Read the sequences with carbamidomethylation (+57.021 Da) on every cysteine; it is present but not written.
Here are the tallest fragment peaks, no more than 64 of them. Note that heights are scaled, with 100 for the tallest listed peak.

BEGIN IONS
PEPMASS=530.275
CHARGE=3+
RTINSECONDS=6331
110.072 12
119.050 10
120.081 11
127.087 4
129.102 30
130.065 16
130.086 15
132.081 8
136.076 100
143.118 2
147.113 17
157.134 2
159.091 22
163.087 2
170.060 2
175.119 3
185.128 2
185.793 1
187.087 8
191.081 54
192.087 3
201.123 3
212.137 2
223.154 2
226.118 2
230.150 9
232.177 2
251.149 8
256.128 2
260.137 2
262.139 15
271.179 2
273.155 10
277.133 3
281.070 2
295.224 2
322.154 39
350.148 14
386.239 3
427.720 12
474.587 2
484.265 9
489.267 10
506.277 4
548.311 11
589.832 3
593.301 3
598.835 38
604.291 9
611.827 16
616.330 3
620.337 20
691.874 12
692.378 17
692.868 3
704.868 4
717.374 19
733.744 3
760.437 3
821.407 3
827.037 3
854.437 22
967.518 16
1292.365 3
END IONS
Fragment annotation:
147.113 → y1+ +K
262.139 → y2+ +D
489.267 → y4+ +NL
604.291 → y5+ +D
717.374 → y6+ +L
854.437 → y7+ +H
427.720 → y7++
967.518 → y8+ +I
484.265 → y8++
548.311 → y9++ +K
598.835 → y10++ +T
691.874 → y11++ +W
129.102 → y1-H2O+
130.086 → y1-NH3+
589.832 → y10-H2O++
212.137 → int TK-H2O
223.154 → int IH-CO
230.150 → int TK
251.149 → int IH
110.072 → imm(H)
136.076 → imm(Y)
159.091 → imm(W)
692.378 → y11++ 13C
Proposed peptide: [Carbamyl]-YWTKIHLDNLDK, 0.99
Molecular formula: C73H109N19O21 | Cleavages seen: 10 of 11 | Source protein: Midasin (MDN1, Q9NU22) | Protein positions: 467-478 | Protein's organism: Homo sapiens | Measured neutral mass: 1587.803 Da

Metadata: This one is from Homo sapiens. Conditions of this sample: strain: LoVo. Peptides were produced with trypsin as the protease. The fragmentation method was HCD.